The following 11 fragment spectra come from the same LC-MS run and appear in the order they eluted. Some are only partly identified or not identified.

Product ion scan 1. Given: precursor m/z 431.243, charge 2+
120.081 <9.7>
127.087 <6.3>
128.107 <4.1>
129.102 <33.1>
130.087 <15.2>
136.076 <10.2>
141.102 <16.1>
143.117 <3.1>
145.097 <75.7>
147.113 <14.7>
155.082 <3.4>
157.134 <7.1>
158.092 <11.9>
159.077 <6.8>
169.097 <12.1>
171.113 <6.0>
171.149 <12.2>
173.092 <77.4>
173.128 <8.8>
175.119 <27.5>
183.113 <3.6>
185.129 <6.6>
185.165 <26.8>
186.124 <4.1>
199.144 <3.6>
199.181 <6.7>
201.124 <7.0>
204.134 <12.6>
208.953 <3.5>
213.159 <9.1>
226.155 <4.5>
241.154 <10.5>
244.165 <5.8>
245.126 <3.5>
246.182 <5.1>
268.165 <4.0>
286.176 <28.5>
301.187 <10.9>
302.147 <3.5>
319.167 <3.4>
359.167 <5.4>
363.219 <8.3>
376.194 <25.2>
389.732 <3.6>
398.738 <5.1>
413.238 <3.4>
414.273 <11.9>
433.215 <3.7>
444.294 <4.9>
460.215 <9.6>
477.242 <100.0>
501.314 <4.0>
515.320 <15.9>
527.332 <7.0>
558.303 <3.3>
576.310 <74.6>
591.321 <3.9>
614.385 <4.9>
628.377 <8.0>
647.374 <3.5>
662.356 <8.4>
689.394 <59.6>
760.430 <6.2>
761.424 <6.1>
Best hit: TALVTGGSR
ID confidence: 50%
Alternative assignments: TAIVTGGSR, 50%
The sequence fits with Ile and with Leu.
Precursor neutral mass: 860.471 Da
Fragment matches, assuming the first: 477.242 y5; 173.092 b2; 145.097 a2; 576.310 y6; 689.394 y7; 286.176 b3; 175.119 y1; 185.165 internal-LV-CO; 376.194 y4; 158.092 y1-NH3; 460.215 y5-NH3; 213.159 internal-LV; 173.128 internal-VT-CO; 157.134 internal-AL-CO; 201.124 internal-VT; 159.077 internal-TG; 185.129 internal-AL; 760.430 y8; 359.167 y4-NH3; 268.165 b3-H2O; 183.113 internal-VT-H2O; 245.126 y2-NH3; 302.147 y3-NH3; 155.082 b2-H2O; 558.303 y6-H2O

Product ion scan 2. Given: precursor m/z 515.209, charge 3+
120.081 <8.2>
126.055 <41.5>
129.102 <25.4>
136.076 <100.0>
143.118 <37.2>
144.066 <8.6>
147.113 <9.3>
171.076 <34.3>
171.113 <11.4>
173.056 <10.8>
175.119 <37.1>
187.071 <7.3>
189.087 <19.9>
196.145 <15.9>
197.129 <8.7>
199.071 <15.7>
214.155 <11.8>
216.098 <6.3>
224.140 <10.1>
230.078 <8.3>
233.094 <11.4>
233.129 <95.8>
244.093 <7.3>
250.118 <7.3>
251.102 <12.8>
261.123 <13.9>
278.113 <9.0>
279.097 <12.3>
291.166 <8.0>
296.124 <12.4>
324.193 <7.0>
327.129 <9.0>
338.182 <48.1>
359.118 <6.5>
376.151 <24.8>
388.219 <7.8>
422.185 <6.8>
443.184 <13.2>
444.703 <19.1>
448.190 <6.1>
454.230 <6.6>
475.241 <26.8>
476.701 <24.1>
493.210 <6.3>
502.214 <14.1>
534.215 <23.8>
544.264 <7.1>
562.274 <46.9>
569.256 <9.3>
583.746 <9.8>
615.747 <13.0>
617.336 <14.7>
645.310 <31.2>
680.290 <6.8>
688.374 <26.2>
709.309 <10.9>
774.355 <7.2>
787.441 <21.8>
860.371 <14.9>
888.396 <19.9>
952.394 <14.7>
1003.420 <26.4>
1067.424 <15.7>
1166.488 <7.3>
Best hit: ESPYDGGEM(ox)SHYR
ID confidence: 99%
Elemental formula: C64H90N18O25S; Calculated monoisotopic mass: 1542.6045 Da; Bond coverage: 10 of 12; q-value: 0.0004; Precursor neutral mass: 1542.605 Da
Fragment matches: 136.076 Imm-Y; 338.182 y2; 562.274 y4; 175.119 y1; 645.310 y5-CH4SO; 475.241 y3; 1003.420 y9-CH4SO; 376.151 internal-PYD; 476.701 y8^2; 534.215 y9^2; 888.396 y8-CH4SO; 189.087 a2; 444.703 y8-CH4SO^2; 199.071 b2-H2O; 1067.424 y9; 952.394 y8; 502.214 y9-CH4SO^2; 443.184 y11^3; 615.747 y10^2; 296.124 b3-H2O; 709.309 y5; 583.746 y10-CH4SO^2; 230.078 internal-DGG; 1166.488 y10-CH4SO; 244.093 internal-GGE; 774.355 y6-CH4SO; 544.264 y4-H2O; 359.118 internal-DGGE; 448.190 y7^2

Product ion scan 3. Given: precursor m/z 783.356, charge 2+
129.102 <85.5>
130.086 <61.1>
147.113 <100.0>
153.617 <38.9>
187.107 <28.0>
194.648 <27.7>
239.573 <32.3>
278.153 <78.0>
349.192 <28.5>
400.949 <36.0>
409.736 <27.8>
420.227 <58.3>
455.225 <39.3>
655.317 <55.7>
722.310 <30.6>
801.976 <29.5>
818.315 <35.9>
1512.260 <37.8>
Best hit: VC(cam)GRDDDQSIAAMK
ID confidence: 90%
Elemental formula: C61H104N20O24S2; Calculated monoisotopic mass: 1564.6974 Da; Bond coverage: 5 of 13; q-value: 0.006; Precursor neutral mass: 1564.697 Da
Fragment matches: 147.113 y1; 129.102 y1-H2O; 278.153 y2; 130.086 y1-NH3; 420.227 y4; 818.315 b7; 349.192 y3

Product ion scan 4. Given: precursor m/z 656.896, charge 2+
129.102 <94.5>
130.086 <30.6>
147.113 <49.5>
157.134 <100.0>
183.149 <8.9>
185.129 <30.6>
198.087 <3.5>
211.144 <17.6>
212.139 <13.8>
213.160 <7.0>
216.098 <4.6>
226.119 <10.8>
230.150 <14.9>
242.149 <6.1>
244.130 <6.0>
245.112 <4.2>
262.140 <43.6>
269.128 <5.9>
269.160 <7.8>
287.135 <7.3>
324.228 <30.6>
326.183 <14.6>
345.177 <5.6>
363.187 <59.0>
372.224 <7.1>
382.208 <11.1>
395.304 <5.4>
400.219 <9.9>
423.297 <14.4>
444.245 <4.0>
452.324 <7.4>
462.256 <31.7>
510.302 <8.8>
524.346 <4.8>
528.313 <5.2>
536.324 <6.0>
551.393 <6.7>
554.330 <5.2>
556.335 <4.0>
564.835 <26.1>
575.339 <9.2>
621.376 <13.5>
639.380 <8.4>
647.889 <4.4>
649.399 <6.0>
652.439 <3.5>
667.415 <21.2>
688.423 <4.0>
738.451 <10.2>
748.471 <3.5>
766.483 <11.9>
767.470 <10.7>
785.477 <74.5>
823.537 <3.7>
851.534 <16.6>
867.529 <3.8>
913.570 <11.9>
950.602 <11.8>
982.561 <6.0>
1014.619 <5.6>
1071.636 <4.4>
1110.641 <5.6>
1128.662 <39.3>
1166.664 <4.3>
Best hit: ALGGTKPLIVTDK
ID confidence: 99%
Elemental formula: C59H105N15O18; Calculated monoisotopic mass: 1311.7762 Da; Bond coverage: 12 of 12; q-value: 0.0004; Precursor neutral mass: 1311.777 Da
Fragment matches: 157.134 a2; 129.102 y1-H2O; 785.477 y7; 363.187 y3; 147.113 y1; 262.140 y2; 1128.662 y11; 462.256 y4; 185.129 b2; 130.086 y1-NH3; 324.228 internal-PLI; 564.835 y11^2; 211.144 internal-PL; 851.534 b9; 230.150 internal-TK; 423.297 internal-PLIV; 212.139 internal-TK-H2O; 621.376 y12^2; 913.570 y8; 950.602 b10; 382.208 b5-H2O; 767.470 y7-H2O; 738.451 b8; 400.219 b5; 575.339 y5; 183.149 internal-PL-CO; 510.302 b6-H2O; 452.324 internal-KPLI; 372.224 a5; 213.160 internal-IV; 242.149 b3; 536.324 y10^2; 244.130 y2-H2O; 345.177 y3-H2O; 1014.619 y9; 528.313 b6; 524.346 internal-PLIVT; 216.098 internal-GGT; 647.889 precursor-H2O^2; 1071.636 y10; 245.112 y2-NH3; 688.423 y6; 444.245 y4-H2O; 823.537 a9; 198.087 internal-GGT-H2O

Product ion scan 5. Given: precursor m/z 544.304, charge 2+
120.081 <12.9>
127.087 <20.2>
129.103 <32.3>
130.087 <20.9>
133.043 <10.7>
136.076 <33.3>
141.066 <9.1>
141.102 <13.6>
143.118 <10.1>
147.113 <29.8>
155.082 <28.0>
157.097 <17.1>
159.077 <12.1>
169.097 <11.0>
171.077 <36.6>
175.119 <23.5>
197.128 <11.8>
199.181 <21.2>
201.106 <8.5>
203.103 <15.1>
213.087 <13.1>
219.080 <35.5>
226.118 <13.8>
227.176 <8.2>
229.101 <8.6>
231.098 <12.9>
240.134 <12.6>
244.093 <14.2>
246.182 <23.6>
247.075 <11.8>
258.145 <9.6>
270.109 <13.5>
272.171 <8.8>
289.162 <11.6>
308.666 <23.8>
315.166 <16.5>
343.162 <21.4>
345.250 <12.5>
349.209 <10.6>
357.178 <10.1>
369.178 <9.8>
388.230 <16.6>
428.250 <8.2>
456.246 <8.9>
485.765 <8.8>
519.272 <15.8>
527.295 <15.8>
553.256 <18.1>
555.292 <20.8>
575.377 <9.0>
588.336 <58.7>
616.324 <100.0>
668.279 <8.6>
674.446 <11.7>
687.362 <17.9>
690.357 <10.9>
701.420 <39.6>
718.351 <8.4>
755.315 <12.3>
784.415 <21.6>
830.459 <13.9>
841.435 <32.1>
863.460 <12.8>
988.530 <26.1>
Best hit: VGTELGADVVK
ID confidence: 99%
Elemental formula: C47H82N12O17; Calculated monoisotopic mass: 1086.5921 Da; Bond coverage: 8 of 10; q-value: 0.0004; Precursor neutral mass: 1086.593 Da
Fragment matches: 588.336 y6; 701.420 y7; 129.103 a2; 147.113 y1; 988.530 y10; 246.182 y2; 343.162 internal-GADV; 130.087 y1-NH3; 157.097 b2; 244.093 internal-GAD; 830.459 y8; 240.134 b3-H2O; 345.250 y3; 357.178 internal-LGAD; 369.178 b4-H2O; 258.145 b3; 485.765 y10-H2O^2

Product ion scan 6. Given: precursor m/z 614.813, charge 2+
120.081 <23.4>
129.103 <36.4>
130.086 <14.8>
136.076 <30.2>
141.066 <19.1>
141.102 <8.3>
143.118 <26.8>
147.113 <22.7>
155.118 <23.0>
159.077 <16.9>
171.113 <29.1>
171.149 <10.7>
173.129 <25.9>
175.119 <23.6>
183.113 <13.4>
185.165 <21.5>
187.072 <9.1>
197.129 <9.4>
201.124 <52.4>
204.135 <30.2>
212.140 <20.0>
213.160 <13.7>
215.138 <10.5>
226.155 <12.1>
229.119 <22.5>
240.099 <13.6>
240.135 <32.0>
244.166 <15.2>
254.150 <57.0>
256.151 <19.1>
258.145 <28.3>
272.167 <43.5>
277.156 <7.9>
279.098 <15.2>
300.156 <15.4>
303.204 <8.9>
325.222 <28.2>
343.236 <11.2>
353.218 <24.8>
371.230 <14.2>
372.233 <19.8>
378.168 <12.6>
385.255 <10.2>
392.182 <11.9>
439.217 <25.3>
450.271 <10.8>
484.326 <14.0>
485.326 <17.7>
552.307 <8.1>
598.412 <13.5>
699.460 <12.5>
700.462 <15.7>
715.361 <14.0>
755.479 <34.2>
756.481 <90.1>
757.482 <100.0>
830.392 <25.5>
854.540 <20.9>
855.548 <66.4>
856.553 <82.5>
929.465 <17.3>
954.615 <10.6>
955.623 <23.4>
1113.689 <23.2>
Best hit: ADIVDYIYEK
ID confidence: 90%
Elemental formula: C57H85N11O19; Calculated monoisotopic mass: 1227.6023 Da; Bond coverage: 7 of 9; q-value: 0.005; Precursor neutral mass: 1227.611 Da
Fragment matches: 129.103 y1-H2O; 136.076 Imm-Y; 258.145 y2-H2O; 830.392 y6; 439.217 y3; 147.113 y1; 929.465 y7; 159.077 a2; 300.156 b3; 130.086 y1-NH3; 715.361 y5; 187.072 b2; 552.307 y4

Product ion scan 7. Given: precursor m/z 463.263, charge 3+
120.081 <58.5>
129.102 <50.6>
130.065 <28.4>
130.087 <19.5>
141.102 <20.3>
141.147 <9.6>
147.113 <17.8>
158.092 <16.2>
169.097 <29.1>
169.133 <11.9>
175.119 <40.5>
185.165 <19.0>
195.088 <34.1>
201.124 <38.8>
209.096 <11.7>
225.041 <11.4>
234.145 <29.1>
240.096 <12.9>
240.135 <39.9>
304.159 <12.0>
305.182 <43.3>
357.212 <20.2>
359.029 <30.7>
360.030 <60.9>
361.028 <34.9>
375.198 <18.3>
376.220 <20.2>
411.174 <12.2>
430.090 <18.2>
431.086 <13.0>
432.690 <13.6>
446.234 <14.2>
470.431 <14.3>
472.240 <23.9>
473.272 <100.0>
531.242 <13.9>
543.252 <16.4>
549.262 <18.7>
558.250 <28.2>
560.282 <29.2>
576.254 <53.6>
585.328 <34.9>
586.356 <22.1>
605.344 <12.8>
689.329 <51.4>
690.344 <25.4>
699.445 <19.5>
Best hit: HGFSFIIIPAASK
ID confidence: 99%
Elemental formula: C67H102N16O16; Calculated monoisotopic mass: 1386.7660 Da; Bond coverage: 9 of 12; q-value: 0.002; Precursor neutral mass: 1386.767 Da
Fragment matches: 473.272 y5; 120.081 Imm-F; 576.254 b5; 129.102 y1-H2O; 305.182 y3; 240.135 internal-PAA; 195.088 b2; 234.145 y2; 558.250 b5-H2O; 586.356 y6; 376.220 y4; 699.445 y7; 130.087 y1-NH3; 147.113 y1; 411.174 b4-H2O

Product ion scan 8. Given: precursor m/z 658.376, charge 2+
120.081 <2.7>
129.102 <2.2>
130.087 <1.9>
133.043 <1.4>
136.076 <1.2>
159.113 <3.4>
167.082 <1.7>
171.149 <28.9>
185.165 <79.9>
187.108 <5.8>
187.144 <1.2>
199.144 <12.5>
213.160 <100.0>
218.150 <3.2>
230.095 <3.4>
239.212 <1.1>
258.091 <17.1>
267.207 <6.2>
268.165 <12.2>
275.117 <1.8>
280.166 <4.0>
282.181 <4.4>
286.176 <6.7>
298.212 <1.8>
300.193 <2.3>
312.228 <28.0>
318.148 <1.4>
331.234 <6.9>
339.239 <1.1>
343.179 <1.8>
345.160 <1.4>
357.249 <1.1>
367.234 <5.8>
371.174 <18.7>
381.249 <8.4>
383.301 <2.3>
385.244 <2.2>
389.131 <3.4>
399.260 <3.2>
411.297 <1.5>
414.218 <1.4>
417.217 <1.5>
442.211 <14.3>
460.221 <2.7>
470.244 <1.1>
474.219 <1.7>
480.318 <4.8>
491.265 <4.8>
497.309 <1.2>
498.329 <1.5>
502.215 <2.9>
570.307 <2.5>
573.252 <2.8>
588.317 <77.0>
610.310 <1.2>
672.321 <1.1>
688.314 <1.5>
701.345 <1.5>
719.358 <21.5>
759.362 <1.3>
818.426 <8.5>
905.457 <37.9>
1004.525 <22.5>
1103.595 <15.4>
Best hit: LVVVSVMPC(cam)LAK
ID confidence: 99%
Elemental formula: C59H106N14O15S2; Calculated monoisotopic mass: 1314.7404 Da; Bond coverage: 9 of 11; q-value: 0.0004; Precursor neutral mass: 1314.737 Da
Fragment matches: 213.160 b2; 185.165 a2; 588.317 y5; 905.457 y8; 171.149 internal-VV-CO; 312.228 b3; 1004.525 y9; 719.358 y6; 371.174 internal-PC(cam)L; 258.091 internal-PC(cam); 1103.595 y10; 442.211 internal-PC(cam)LA; 199.144 internal-VV; 268.165 internal-VVS-H2O; 818.426 y7; 331.234 y3; 286.176 internal-VVS; 187.108 internal-VS; 480.318 b5-H2O; 491.265 y4; 389.131 internal-MPC(cam); 159.113 internal-VS-CO; 230.095 internal-PC(cam)-CO; 218.150 y2; 502.215 internal-MPC(cam)L; 383.301 a4; 129.102 y1-H2O; 385.244 internal-VVVS; 130.087 y1-NH3; 298.212 internal-VVV; 417.217 internal-VSVM; 411.297 b4; 498.329 b5; 345.160 internal-C(cam)LA; 318.148 internal-SVM; 133.043 Imm-C(cam)

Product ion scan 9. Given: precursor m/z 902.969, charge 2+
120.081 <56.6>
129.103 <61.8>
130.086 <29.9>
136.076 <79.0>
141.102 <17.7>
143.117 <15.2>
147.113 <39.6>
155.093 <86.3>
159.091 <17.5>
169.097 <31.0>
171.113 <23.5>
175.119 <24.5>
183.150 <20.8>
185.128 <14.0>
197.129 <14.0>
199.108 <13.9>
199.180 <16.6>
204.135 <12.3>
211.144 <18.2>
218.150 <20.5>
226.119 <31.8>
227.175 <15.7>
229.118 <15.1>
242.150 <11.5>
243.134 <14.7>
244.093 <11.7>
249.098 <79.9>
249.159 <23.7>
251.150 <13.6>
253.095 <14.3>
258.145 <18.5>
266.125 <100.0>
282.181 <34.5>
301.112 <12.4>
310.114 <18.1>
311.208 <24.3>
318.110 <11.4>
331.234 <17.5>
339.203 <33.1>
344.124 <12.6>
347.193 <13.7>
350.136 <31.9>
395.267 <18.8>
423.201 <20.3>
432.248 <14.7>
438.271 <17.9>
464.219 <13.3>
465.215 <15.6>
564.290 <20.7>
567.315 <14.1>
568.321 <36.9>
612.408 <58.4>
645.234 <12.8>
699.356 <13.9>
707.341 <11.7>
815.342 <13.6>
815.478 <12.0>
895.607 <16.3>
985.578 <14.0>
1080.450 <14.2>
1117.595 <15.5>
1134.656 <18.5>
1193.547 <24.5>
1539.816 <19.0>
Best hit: HQPMDWDGIIPALLAK
ID confidence: 90%
Elemental formula: C83H129N21O22S; Calculated monoisotopic mass: 1803.9342 Da; Bond coverage: 7 of 15; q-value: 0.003; Precursor neutral mass: 1803.923 Da
Fragment matches: 266.125 b2; 249.098 b2-NH3; 129.103 y1-H2O; 612.408 y6; 147.113 y1; 282.181 internal-IPA; 130.086 y1-NH3; 1193.547 b10; 218.150 y2; 1539.816 y14; 395.267 internal-IIPA; 331.234 y3; 159.091 Imm-W; 895.607 y9; 1080.450 b9; 645.234 internal-PMDWD

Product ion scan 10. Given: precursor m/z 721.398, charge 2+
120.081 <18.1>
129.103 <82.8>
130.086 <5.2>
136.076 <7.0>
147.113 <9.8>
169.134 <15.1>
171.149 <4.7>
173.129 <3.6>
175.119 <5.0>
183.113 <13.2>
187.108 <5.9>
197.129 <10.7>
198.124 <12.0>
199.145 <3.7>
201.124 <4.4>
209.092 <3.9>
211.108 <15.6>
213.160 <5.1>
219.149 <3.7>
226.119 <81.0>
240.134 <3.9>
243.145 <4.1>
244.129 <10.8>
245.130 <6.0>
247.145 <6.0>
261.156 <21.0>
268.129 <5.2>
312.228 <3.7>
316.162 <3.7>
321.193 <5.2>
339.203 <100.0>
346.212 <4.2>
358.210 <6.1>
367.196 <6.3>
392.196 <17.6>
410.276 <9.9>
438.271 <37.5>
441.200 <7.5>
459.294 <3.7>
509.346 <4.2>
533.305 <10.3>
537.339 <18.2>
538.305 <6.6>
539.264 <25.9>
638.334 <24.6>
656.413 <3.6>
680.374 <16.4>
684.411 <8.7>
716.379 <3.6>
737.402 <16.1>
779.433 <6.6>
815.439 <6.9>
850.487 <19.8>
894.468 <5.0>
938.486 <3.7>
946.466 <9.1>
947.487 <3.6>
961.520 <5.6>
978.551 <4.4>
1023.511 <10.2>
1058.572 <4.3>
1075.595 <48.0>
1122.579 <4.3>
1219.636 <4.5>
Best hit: (pyro)-QVGVPQLVVFMNK
ID confidence: 99%
Elemental formula: C67H108N16O17S; Calculated monoisotopic mass: 1440.7799 Da; Bond coverage: 11 of 12; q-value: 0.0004; Precursor neutral mass: 1440.781 Da
Fragment matches: 339.203 a4; 129.103 y1-H2O; 1075.595 y9; 438.271 internal-VPQL; 539.264 y4; 638.334 y5; 261.156 y2; 850.487 y7; 537.339 internal-PQLVV; 120.081 Imm-F; 392.196 y3; 737.402 y6; 211.108 b2; 183.113 a2; 244.129 y2-NH3; 147.113 y1; 684.411 internal-PQLVVF; 538.305 y9^2; 367.196 b4; 961.520 y8-NH3; 268.129 b3; 130.086 y1-NH3; 978.551 y8; 1058.572 y9-NH3; 346.212 internal-VVF; 243.145 y2-H2O; 240.134 a3; 459.294 internal-LVVF; 312.228 internal-LVV

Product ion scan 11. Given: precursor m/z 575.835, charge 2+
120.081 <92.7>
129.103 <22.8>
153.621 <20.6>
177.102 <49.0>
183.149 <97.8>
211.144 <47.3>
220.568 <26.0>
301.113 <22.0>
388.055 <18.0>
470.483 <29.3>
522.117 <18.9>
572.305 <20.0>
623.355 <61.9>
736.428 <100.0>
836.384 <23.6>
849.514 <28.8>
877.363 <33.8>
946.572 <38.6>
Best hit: GFPLLSIFTR
ID confidence: 90%
Elemental formula: C56H87N13O13; Calculated monoisotopic mass: 1149.6546 Da; Bond coverage: 4 of 9; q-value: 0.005; Precursor neutral mass: 1149.655 Da
Fragment matches: 736.428 y6; 183.149 internal-PL-CO; 120.081 Imm-F; 623.355 y5; 177.102 a2; 211.144 internal-PL; 946.572 y8; 849.514 y7

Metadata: Digestion enzyme: trypsin. The spectra come from Q Exactive, and fragmentation was by HCD.